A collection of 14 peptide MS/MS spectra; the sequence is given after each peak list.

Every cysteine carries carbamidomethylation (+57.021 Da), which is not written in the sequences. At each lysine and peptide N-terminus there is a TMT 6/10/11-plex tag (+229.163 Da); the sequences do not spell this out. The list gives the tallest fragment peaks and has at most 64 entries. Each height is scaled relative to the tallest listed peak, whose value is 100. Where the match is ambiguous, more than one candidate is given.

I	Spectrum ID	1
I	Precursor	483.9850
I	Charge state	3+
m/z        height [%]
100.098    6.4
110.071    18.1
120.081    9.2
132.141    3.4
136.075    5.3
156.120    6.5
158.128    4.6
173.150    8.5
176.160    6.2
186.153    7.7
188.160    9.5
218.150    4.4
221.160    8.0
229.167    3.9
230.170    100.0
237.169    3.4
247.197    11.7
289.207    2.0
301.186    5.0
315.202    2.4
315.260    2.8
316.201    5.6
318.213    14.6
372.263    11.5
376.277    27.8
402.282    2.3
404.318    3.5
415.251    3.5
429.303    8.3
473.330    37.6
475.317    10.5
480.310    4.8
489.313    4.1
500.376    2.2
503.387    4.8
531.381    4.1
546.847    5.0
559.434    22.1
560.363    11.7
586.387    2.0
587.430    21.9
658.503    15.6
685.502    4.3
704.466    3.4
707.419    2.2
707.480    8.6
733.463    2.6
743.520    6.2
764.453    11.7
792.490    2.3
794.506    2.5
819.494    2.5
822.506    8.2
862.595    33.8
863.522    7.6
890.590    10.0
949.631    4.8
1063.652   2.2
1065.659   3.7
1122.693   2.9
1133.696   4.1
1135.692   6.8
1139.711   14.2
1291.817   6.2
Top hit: KVGFSPK - 99%
Molecular formula: C60[13C]12H119N12[15N]3O15
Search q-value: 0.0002
Marked peaks: {"y1": 376.277, "y2": 473.330, "y2 2+": 237.169, "y3": 560.363, "y5": 764.453, "y6": 863.522, "b1": 587.430, "b3": 743.520, "b3 2+": 372.263, "b4": 890.590, "b5 2+": 489.313, "b5-H2O 2+": 480.310, "a1": 559.434, "a2": 658.503, "a4": 862.595, "immonium F": 120.081, "cleaved tag": 230.170}

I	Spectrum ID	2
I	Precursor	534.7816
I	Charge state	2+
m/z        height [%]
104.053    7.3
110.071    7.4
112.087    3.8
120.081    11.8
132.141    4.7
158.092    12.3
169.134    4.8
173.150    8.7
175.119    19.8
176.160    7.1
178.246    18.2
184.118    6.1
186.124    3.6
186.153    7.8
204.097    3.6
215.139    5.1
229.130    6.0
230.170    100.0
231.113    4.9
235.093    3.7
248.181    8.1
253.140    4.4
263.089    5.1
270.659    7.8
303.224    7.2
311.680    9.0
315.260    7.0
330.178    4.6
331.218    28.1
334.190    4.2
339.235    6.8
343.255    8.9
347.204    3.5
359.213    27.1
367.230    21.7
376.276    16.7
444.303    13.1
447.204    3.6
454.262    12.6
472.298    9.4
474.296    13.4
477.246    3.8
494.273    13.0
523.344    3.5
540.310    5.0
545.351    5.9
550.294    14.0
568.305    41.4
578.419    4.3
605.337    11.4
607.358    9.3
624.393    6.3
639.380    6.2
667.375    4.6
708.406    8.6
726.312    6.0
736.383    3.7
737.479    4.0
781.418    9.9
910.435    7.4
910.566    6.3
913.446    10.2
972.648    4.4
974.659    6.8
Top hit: IMMMGTR - 90%
Molecular formula: C41[13C]4H82N11[15N]O11S3
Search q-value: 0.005
Marked peaks: {"y1": 175.119, "y6": 726.312, "b1": 343.255, "b2": 474.296, "b3": 605.337, "b4": 736.383, "y1-NH3": 158.092, "y4-NH3": 447.204, "a1": 315.260, "immonium M": 104.053, "immonium R-NH3": 112.087, "cleaved tag": 230.170}

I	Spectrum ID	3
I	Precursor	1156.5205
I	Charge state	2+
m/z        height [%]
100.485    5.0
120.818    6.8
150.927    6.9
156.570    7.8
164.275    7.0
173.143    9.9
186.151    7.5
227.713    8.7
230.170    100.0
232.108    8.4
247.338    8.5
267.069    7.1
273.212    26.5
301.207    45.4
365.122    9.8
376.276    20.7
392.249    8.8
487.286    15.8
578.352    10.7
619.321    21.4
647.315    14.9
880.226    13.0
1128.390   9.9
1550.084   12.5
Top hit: AWCVSCFSCSTCNSK - 90%
Molecular formula: C90[13C]8H152N24[15N]2O30S4
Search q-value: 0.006
Marked peaks: {"y1": 376.276, "b1": 301.207, "b2": 487.286, "b3": 647.315, "a1": 273.212, "a3": 619.321, "cleaved tag": 230.170}

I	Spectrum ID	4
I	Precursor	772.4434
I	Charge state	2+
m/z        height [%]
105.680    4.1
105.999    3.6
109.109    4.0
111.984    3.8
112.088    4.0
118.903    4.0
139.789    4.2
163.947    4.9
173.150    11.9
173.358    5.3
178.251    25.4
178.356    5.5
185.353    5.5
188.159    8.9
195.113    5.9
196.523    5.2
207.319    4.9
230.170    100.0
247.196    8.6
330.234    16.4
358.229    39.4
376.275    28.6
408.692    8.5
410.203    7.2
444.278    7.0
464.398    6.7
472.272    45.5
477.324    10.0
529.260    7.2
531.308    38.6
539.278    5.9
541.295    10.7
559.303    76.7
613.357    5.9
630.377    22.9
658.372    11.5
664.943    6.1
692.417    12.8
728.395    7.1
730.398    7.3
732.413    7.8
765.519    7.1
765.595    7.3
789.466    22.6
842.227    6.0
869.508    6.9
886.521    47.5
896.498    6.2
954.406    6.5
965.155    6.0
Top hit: QNSVPPSQTK - 99%
Molecular formula: C61[13C]8H116N16[15N]2O21
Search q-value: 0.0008
Marked peaks: {"y1": 376.275, "y2": 477.324, "y4": 692.417, "y5": 789.466, "y6": 886.521, "b1": 358.229, "b2": 472.272, "b3": 559.303, "b4": 658.372, "b3-H2O": 541.295, "a1": 330.234, "a2": 444.278, "a3": 531.308, "a4": 630.377, "internal-PP": 195.113, "internal-PPSQ": 410.203, "cleaved tag": 230.170}

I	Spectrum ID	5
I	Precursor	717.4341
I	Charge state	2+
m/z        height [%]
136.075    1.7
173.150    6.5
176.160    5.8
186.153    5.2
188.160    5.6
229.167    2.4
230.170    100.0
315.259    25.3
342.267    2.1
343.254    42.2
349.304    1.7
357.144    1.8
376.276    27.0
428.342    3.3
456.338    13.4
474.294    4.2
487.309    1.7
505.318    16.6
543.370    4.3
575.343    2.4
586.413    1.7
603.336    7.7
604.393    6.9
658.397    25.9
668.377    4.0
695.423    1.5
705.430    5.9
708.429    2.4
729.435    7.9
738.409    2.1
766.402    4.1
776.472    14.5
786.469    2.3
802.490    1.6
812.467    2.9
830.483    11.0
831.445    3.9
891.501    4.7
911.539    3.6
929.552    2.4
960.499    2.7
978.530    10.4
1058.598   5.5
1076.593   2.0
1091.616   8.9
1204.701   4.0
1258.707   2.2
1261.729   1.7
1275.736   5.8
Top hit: LLSDATVEK - 99%
Molecular formula: C58[13C]8H114N12[15N]2O20
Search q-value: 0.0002
Marked peaks: {"y1": 376.276, "y2": 505.318, "y3": 604.393, "y4": 705.430, "y5": 776.472, "y6": 891.501, "y7": 978.530, "y8": 1091.616, "b1": 343.254, "b2": 456.338, "b3": 543.370, "b4": 658.397, "b5": 729.435, "b6": 830.483, "b7": 929.552, "b8": 1058.598, "y2-H2O": 487.309, "b6-H2O": 812.467, "b7-H2O": 911.539, "a1": 315.259, "a2": 428.342, "a6": 802.490, "p-H2O 2+": 708.429, "cleaved tag": 230.170}

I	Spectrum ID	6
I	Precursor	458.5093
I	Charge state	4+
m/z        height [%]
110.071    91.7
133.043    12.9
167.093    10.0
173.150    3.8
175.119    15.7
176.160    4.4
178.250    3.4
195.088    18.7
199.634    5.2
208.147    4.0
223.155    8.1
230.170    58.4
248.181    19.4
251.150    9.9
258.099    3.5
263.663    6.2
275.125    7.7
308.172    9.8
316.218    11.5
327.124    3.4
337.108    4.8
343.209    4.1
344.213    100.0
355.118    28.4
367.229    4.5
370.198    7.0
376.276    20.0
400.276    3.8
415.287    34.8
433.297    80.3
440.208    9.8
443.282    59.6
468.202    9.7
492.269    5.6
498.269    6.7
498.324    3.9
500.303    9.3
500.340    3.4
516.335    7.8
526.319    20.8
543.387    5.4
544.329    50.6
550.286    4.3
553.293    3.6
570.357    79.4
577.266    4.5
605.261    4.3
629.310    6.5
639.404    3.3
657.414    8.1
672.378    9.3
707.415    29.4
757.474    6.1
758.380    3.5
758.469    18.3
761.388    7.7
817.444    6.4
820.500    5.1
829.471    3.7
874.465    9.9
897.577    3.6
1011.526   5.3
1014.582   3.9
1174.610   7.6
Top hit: NVTLCGHLHHGK - 99%
Molecular formula: C74[13C]8H133N23[15N]2O20S
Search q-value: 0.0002
Marked peaks: {"y1": 376.276, "y2": 433.297, "y3": 570.357, "y4": 707.415, "y5": 820.500, "y7": 1014.582, "y8": 1174.610, "b1": 344.213, "b2": 443.282, "b3": 544.329, "b4": 657.414, "b5": 817.444, "b6": 874.465, "b7": 1011.526, "b3-H2O": 526.319, "b4-H2O": 639.404, "a1": 316.218, "a2": 415.287, "a3": 516.335, "internal-GH-CO": 167.093, "internal-GH": 195.088, "internal-HL-CO": 223.155, "internal-HL": 251.150, "internal-HH": 275.125, "internal-GHL": 308.172, "internal-CGH": 355.118, "internal-LCGH": 468.202, "immonium H": 110.071, "immonium C(cam)": 133.043, "cleaved tag": 230.170}

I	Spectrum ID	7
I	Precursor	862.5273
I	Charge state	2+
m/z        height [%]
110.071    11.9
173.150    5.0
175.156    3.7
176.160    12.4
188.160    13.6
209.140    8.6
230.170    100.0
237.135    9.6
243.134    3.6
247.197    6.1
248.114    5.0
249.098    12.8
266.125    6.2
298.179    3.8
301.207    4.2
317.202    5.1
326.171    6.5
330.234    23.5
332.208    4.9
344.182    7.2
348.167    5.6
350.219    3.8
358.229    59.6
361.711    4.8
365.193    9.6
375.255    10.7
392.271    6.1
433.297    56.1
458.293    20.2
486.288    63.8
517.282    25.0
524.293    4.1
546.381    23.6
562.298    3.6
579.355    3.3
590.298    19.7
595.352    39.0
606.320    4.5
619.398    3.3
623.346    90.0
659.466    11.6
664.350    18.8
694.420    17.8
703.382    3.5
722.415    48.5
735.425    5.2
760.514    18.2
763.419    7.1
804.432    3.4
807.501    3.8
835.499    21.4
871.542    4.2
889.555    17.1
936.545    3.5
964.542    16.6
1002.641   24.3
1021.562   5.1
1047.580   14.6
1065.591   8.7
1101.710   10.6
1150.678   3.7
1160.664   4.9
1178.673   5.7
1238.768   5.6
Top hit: QQHVIETLIGK - 99%
Molecular formula: C72[13C]8H136N18[15N]2O21
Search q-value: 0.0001
Marked peaks: {"y2": 433.297, "y3": 546.381, "y4": 659.466, "y5": 760.514, "y6": 889.555, "y7": 1002.641, "y8": 1101.710, "y9": 1238.768, "b1": 358.229, "b2": 486.288, "b3": 623.346, "b4": 722.415, "b5": 835.499, "b6": 964.542, "b7": 1065.591, "b8": 1178.673, "y6-H2O": 871.542, "b3-NH3": 606.320, "b7-H2O": 1047.580, "b7-H2O 2+": 524.293, "b8-H2O": 1160.664, "a1": 330.234, "a2": 458.293, "a3": 595.352, "a4": 694.420, "a5": 807.501, "a6": 936.545, "a8": 1150.678, "internal-HV-CO": 209.140, "internal-HV": 237.135, "internal-IE": 243.134, "internal-QH": 266.125, "internal-IET-H2O": 326.171, "internal-IET": 344.182, "internal-HVI": 350.219, "internal-QHV": 365.193, "immonium H": 110.071, "cleaved tag": 230.170}

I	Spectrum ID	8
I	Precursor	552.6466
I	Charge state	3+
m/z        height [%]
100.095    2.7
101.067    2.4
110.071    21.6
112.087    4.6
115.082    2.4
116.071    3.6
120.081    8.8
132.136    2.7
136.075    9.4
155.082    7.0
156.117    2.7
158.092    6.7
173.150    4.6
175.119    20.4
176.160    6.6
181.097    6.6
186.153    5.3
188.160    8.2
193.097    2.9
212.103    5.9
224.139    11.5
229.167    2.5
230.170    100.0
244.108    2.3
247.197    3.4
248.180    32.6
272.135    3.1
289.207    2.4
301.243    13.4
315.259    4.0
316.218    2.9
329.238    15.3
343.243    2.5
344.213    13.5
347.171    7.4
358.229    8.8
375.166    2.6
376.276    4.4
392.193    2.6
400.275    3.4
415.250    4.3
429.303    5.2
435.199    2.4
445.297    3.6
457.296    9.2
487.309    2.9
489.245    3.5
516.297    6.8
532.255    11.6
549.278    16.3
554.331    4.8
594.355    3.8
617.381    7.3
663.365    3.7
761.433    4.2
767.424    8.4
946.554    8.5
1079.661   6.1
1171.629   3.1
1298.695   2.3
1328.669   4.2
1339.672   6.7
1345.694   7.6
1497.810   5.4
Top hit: QGTFSKPGGYR - 99%
Molecular formula: C69[13C]8H120N18[15N]2O20
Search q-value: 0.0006
Marked peaks: {"y1": 175.119, "y5": 549.278, "y10": 1298.695, "b1": 358.229, "b2": 415.250, "b3": 516.297, "b4": 663.365, "b6 2+": 554.331, "y1-NH3": 158.092, "y4-NH3": 435.199, "y5-NH3": 532.255, "internal-PGG": 212.103, "internal-PGGY": 375.166, "immonium R-NH3": 112.087, "immonium F": 120.081, "immonium Y": 136.075, "cleaved tag": 230.170}

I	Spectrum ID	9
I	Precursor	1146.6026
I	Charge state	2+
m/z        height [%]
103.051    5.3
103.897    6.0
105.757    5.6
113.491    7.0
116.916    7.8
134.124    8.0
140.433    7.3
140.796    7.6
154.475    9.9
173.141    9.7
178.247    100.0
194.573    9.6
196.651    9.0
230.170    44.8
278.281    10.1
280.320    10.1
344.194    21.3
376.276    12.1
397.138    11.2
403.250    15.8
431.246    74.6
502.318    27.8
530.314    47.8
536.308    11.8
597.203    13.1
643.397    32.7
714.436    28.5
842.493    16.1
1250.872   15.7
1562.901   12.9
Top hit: NSVLAQGPGATSSAANTCK - 90%
Molecular formula: C89[13C]8H164N26[15N]2O33S
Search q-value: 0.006
Marked peaks: {"y1": 376.276, "y2": 536.308, "b2": 431.246, "b3": 530.314, "b4": 643.397, "b5": 714.436, "b6": 842.493, "a2": 403.250, "a3": 502.318, "cleaved tag": 230.170}

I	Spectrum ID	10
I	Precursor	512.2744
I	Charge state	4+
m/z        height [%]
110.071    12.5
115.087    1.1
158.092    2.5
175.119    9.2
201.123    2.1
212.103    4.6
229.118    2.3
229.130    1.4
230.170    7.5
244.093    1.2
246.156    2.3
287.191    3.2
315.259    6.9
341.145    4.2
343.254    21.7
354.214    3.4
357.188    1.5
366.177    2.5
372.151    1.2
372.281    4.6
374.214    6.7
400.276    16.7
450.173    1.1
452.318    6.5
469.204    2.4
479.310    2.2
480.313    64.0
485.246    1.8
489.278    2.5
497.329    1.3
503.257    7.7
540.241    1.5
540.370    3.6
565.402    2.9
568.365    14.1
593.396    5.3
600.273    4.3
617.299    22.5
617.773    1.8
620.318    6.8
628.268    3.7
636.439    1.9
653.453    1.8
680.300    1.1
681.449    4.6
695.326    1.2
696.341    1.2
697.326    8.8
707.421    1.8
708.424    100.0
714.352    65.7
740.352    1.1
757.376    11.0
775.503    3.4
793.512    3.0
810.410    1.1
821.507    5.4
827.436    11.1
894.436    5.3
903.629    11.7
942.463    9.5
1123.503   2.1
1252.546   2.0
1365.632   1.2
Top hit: GIPALIENDHHMNSIR - 99%
Molecular formula: C85[13C]4H145N26[15N]O26S
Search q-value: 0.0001
Marked peaks: {"y1": 175.119, "y4": 489.278, "y5": 620.318, "y6": 757.376, "y7": 894.436, "y9": 1123.503, "y10": 1252.546, "y11": 1365.632, "b1": 287.191, "b2": 400.276, "b3": 497.329, "b4": 568.365, "b5": 681.449, "y1-NH3": 158.092, "y6-NH3": 740.352, "y10-H2O 2+": 617.773, "a2": 372.281, "a4": 540.370, "a5": 653.453, "immonium H": 110.071, "cleaved tag": 230.170}

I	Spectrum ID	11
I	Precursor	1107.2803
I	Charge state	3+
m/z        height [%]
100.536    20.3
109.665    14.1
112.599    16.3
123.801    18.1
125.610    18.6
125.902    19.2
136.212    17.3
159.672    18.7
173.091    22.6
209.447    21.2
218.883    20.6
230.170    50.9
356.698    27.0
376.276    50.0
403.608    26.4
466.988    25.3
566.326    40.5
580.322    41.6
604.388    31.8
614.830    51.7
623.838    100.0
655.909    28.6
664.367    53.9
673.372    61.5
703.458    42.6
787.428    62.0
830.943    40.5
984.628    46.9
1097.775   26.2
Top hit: KEEENASVIDSAELQAYPALVVEK - 90%
Molecular formula: C139[13C]12H246N31[15N]3O48
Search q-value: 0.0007
Marked peaks: {"y1": 376.276, "y3": 604.388, "y4": 703.458, "y7": 984.628, "b6 2+": 580.322, "b7 2+": 623.838, "b8 2+": 673.372, "b10 2+": 787.428, "b11 2+": 830.943, "b7-H2O 2+": 614.830, "b8-H2O 2+": 664.367, "cleaved tag": 230.170}

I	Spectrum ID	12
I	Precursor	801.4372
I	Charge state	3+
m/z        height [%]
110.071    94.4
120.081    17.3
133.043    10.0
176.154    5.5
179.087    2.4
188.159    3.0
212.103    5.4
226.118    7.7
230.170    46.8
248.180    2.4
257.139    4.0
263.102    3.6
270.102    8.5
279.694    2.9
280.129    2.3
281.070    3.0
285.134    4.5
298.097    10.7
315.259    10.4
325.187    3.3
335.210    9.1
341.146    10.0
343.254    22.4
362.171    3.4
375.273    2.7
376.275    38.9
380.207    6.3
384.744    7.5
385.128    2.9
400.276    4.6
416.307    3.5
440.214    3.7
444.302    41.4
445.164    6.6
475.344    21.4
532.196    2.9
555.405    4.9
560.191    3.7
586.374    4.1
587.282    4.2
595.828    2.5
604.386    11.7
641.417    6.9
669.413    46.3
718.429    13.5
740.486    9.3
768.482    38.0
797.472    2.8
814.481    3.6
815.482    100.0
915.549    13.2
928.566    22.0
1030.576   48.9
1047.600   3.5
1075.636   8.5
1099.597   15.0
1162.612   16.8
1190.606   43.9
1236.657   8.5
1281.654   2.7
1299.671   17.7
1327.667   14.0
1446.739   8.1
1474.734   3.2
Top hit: LTPQVFDCHFLPNEVK - 99%
Molecular formula: C105[13C]8H174N24[15N]2O29S
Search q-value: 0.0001
Marked peaks: {"y1": 376.275, "y2": 475.344, "y3": 604.386, "y4": 718.429, "y5": 815.482, "y6": 928.566, "y7": 1075.636, "b1": 343.254, "b2": 444.302, "b4": 669.413, "b5": 768.482, "b6": 915.549, "b7": 1030.576, "b8": 1190.606, "b9": 1327.667, "b10": 1474.734, "y3-H2O": 586.374, "y5-H2O": 797.472, "a1": 315.259, "a2": 416.307, "a4": 641.417, "a5": 740.486, "a8": 1162.612, "a9": 1299.671, "a10": 1446.739, "internal-PN": 212.103, "internal-PQ": 226.118, "internal-HF-CO": 257.139, "internal-FD": 263.102, "internal-CH-CO": 270.102, "internal-HF": 285.134, "internal-CH": 298.097, "internal-PQV": 325.187, "internal-PNE": 341.146, "internal-VFD": 362.171, "internal-PNEV": 440.214, "internal-CHF": 445.164, "internal-FDCH": 560.191, "internal-PQVFD": 587.282, "immonium H": 110.071, "immonium F": 120.081, "immonium C(cam)": 133.043, "cleaved tag": 230.170}

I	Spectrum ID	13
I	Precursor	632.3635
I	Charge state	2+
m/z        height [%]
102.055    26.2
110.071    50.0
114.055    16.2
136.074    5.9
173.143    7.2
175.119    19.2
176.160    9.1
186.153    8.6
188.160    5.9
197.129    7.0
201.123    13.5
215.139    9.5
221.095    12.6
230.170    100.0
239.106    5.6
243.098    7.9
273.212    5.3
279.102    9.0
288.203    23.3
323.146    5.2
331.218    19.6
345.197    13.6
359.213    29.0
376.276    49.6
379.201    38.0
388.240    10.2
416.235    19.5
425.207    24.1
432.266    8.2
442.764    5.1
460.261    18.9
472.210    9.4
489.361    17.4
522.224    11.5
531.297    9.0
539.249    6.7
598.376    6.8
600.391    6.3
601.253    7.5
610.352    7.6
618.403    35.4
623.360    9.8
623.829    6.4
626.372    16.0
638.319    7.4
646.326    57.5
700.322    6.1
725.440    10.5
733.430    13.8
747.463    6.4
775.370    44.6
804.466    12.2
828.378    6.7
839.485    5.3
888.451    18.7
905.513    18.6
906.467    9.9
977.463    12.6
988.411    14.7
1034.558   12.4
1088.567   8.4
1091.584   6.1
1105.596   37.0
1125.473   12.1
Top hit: ETADELK - 99%
Molecular formula: C49[13C]8H96N10[15N]2O19
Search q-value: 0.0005
Marked peaks: {"y1": 376.276, "y2": 489.361, "y3": 618.403, "y4": 733.430, "y5": 804.466, "y6": 905.513, "b1": 359.213, "b2": 460.261, "b3": 531.297, "b4": 646.326, "b5": 775.370, "b6": 888.451, "y3-H2O": 600.391, "a1": 331.218, "a2": 432.266, "p-H2O 2+": 623.360, "immonium E": 102.055, "cleaved tag": 230.170}

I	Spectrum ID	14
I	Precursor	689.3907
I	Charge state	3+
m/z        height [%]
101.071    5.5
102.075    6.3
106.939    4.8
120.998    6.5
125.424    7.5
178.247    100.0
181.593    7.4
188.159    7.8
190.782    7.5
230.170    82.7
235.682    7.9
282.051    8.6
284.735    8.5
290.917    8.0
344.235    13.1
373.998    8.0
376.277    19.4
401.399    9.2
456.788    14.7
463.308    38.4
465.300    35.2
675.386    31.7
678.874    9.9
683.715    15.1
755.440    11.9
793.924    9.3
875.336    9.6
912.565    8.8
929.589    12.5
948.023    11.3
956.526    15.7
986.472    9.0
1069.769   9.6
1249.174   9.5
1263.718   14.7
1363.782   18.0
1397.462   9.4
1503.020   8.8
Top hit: RKADGYNQPDSK - 90%
Molecular formula: C81[13C]12H151N22[15N]3O27
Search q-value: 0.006
Marked peaks: {"y1": 376.277, "y2": 463.308, "y4": 675.386, "b4": 929.589, "b4 2+": 465.300, "b7": 1263.718, "b4-NH3": 912.565, "b4-NH3 2+": 456.788, "b10-NH3 2+": 793.924, "p-NH3 3+": 683.715, "immonium Q": 101.071, "cleaved tag": 230.170}

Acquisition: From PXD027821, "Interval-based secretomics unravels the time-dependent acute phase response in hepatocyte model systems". Sample organism: Homo sapiens. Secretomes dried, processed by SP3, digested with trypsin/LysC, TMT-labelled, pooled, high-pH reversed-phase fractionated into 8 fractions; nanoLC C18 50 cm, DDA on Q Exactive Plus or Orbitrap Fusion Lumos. Protein digestion was performed with trypsin.